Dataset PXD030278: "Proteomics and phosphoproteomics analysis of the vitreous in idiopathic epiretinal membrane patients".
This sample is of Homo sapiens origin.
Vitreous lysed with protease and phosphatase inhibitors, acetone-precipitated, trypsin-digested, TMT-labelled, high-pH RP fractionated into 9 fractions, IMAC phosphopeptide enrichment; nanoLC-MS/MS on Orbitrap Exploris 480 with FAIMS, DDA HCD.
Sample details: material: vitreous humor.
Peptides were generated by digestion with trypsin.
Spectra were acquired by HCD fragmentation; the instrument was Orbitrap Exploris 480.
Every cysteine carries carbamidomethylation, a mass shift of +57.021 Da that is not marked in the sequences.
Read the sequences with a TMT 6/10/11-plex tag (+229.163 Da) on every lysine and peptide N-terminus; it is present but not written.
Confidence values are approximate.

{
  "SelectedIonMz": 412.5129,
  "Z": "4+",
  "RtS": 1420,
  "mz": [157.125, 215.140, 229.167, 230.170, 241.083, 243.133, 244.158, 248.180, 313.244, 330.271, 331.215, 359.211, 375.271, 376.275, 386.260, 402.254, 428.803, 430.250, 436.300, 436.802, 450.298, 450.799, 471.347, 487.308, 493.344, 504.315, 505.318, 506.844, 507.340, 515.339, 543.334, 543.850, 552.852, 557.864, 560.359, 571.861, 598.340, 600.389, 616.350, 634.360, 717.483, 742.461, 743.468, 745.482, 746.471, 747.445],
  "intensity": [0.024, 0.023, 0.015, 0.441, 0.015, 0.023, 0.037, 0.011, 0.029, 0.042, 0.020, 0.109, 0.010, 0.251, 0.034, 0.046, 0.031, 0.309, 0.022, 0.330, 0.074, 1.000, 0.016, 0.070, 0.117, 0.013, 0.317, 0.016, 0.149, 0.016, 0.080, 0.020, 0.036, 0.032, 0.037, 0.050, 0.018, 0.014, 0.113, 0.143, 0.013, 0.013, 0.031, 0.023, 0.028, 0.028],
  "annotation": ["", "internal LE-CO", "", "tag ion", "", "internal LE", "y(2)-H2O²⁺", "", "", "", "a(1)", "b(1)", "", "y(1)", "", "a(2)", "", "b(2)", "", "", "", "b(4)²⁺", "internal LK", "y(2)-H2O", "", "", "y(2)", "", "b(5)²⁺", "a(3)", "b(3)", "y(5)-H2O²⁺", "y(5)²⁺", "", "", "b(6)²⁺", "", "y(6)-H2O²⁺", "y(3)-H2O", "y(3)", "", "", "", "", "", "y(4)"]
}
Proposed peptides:
  EALKLEEK 99%
Mods: only the fixed ones | Elemental formula: C66[13C]12H134N13[15N]3O21 | Intensity explained: 77% | Bonds covered: 7 of 7 | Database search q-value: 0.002 | Observed mass: 1646.022 Da